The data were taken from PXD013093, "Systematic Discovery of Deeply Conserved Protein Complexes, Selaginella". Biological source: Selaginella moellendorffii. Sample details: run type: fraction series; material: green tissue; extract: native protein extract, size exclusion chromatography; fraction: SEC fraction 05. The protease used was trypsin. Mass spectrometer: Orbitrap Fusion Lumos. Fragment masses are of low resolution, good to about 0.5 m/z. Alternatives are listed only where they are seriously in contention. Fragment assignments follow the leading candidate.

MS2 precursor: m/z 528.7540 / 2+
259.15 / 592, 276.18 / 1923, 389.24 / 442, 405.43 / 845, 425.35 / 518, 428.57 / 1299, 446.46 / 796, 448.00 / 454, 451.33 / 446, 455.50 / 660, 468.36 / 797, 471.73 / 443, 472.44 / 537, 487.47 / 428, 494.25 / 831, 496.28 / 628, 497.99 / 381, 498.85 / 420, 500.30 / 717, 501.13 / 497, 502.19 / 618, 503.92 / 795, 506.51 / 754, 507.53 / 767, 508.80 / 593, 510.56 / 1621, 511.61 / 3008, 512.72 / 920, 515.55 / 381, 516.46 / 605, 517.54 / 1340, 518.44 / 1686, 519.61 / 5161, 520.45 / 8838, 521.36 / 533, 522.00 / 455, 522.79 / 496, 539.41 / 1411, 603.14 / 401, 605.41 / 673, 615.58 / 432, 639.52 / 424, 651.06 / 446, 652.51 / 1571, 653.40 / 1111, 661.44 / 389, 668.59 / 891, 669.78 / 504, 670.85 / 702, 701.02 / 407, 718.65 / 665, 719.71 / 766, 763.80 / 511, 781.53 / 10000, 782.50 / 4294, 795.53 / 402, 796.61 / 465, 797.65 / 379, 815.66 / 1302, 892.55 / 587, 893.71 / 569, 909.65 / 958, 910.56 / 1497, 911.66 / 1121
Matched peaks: 781.53 y6 | 519.61 precursor-H2O^2 | 782.50 y6+i | 276.18 b2 | 518.44 b4 | 652.51 y5 | 910.56 b7 | 539.41 y4 | 911.66 b7+i | 909.65 y7 | 405.43 b3 | 425.35 y3 | 795.53 b6
Peptide call: FQELNYDK, 99%
Mods: none | Chemical formula: C48H69N11O16 | Theoretical neutral mass: 1055.4924 Da | Precursor mass error: +1.0 ppm | Share of listed intensity explained: 42% | Cleavages seen: 7 of 7 | From protein: Mitochondrial import inner membrane translocase subunit (SELMODRAFT_117992, D8QP64) | Residues: 76-83 | Taxon: Selaginella moellendorffii | Measured neutral mass: 1055.493 Da | Order not fixed by the main ion series: none